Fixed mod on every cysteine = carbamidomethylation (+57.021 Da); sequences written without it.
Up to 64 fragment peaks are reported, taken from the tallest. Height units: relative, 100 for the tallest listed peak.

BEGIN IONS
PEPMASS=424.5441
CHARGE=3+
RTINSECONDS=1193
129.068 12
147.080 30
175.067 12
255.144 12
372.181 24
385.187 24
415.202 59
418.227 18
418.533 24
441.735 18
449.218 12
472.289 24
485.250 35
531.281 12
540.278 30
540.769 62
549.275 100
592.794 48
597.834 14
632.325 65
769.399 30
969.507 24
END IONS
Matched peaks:
m/z 549.275: y9^2
m/z 632.325: y5
m/z 540.769: y9-17^2
m/z 592.794: y10^2
m/z 485.250: y8^2
m/z 540.278: y9-18^2
m/z 418.533: p-18^3
m/z 969.507: y8
m/z 385.187: y6^2
m/z 472.289: y4
m/z 441.735: y7^2
m/z 255.144: y2-17
Rank 1: SSQSLHCLSPR (very strong)
Elemental formula: C51H86N18O18S | Precursor mass error: +1.3 ppm | Explained intensity: 68% | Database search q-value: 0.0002 | Protein: Copine-6 (Cpne6, Q9Z140) | Protein positions: 322-332

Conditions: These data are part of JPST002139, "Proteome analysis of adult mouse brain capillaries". Sampled organism(s): Mus musculus. Sample details: time: adult. Enzyme: trypsin. MS/MS acquired on TripleTOF 5600.